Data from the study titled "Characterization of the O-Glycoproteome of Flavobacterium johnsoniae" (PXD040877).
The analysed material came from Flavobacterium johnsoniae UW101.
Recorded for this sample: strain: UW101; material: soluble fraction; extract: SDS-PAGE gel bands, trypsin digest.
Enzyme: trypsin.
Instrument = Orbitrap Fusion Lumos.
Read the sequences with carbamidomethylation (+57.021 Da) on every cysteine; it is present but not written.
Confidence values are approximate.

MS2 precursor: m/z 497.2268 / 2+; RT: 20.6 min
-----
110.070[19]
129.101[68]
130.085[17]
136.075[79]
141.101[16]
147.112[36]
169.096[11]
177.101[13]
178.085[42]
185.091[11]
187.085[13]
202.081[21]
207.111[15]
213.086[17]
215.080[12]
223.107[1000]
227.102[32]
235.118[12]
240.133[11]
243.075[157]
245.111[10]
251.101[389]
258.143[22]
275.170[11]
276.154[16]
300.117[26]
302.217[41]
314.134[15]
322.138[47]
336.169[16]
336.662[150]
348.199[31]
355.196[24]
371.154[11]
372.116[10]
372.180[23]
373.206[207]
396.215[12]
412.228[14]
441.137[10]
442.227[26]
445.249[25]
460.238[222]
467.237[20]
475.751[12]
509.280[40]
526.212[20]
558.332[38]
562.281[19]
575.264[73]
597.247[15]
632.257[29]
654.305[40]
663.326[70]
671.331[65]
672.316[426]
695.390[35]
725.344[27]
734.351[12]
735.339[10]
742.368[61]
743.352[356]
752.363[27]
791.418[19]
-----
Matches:
1) SYAPN[+0.9840]SPEK, 99%
Elemental formula: C43H64N10O17; Theoretical neutral mass: 992.4451 Da; Precursor mass error: -6.1 ppm; Share of listed intensity explained: 78%; Backbone bonds with an ion: 7 of 8; Source protein: L-glutamate gamma-semialdehyde dehydrogenase (Fjoh_1753, A5FJ30); Stretches of unproven order: S1-Y2
Annotated peaks:
ion	m/z
y1	147.112
y2	276.154
y3	373.206
y4	460.238
y5	575.264
y6	672.316
y6(2+)	336.662
y7	743.352
y7(2+)	372.180
b2	251.101
b3	322.138
y1-18	129.101
y1-17	130.085
y2-18	258.143
y3-18	355.196
y4-18	442.227
y6-18	654.305
y7-18	725.344
a2	223.107
internal AP-28	141.101
internal AP	169.096
internal SP	185.091
internal PN[+0.9840]	213.086
internal PE	227.102
internal PN[+0.9840]S	300.117
internal SPE	314.134
internal APN[+0.9840]S	371.154
internal PN[+0.9840]SPE	526.212
immonium Y	136.075